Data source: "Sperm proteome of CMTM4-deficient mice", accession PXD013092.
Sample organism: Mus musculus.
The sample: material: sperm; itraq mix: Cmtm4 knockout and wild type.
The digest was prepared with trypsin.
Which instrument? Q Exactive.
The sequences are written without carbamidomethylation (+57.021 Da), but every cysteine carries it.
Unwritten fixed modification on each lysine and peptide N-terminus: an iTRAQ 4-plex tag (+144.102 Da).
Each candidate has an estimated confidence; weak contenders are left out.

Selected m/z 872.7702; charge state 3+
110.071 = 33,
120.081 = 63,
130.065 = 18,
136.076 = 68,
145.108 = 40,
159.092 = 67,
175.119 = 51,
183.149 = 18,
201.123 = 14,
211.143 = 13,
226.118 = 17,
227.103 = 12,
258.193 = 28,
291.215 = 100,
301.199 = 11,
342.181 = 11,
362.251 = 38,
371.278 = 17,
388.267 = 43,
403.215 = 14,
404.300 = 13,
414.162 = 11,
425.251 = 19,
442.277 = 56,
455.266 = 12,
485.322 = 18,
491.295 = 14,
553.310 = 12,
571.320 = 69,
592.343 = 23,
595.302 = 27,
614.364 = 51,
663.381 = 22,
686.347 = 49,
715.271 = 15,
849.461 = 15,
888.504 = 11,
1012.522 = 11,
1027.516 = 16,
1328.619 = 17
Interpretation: LINEPSNDWDIYYWATEAK
Confidence in the match: very high
Formula: C116[13C]6H174N26[15N]2O36
Precursor mass error: +3.8 ppm
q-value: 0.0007
Protein match: Succinate dehydrogenase assembly factor 2, mitochondrial (Sdhaf2, Q8C6I2)
Location: 106-124
Taxon: Mus musculus
Measured neutral mass: 2615.289 Da
Stretches of unproven order: P5-D8, W9-D10, I11-Y12
Annotated peaks:
ion	m/z
y1	291.215
Imm-Y	136.076
Imm-W	159.092
b4	614.364
intact tag	145.108
y2	362.251
b1	258.193
y4	592.343
y5	663.381
b3	485.322
b2	371.278
b10	1328.619
b8	1027.516
int PSNDWD	715.271
y6	849.461
y3	491.295
int EP	227.103
int PSND	414.162
y7	1012.522